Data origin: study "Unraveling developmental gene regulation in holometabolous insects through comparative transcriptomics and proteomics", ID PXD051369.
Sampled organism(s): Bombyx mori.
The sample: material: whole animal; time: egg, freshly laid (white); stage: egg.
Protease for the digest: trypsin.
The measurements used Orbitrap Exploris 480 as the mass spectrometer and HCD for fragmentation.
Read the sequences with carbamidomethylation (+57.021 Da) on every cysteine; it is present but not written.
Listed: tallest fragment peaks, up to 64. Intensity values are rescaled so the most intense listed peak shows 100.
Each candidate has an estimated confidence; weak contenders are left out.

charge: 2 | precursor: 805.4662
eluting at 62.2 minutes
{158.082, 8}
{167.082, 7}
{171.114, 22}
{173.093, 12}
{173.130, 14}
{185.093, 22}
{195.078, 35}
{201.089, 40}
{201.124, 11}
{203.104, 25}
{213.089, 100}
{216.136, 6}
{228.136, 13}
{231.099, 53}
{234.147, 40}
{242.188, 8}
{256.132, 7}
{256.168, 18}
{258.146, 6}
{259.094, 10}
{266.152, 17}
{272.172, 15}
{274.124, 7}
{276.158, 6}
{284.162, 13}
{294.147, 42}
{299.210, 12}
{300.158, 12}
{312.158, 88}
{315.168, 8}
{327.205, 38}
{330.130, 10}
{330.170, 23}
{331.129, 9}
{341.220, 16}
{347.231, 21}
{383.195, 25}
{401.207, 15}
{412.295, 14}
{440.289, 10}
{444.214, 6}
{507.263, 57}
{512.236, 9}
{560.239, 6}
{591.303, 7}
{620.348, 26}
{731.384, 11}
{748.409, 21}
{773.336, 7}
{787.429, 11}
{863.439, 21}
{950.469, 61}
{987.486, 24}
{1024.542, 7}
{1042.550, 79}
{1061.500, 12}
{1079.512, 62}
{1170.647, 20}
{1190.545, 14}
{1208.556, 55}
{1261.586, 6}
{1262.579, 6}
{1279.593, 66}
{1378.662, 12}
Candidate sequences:
1) VGVAIKPGTPVSEVEK [90%]
Mods: none
Monoisotopic mass: 1608.9087 Da
From protein: Ribulose-phosphate 3-epimerase (A0A8R2ANP5)
Species: Bombyx mori
Neutral mass: 1608.918 Da
Residues whose order the peaks leave open: V1-V3, P7-T9, P10-V11, S12-V14, E15-K16
Assignments: {"276.158": "y2", "591.303": "y5", "787.429": "y7", "1042.550": "y10", "1170.647": "y11", "256.168": "b3", "327.205": "b4", "440.289": "b5", "258.146": "y2-H2O", "1024.542": "y10-H2O", "299.210": "a4", "412.295": "a5"}
Looks chimeric with: ETVAEESDQLCLSK [z=2] - b2 231.099, y2 234.147, b3 330.170, y3 347.231, b4 401.207, y4 507.263, y5 620.348, y6 748.409, y7 863.439, y8 950.469, y9 1079.512, y10 1208.556, y11 1279.593, y12 1378.662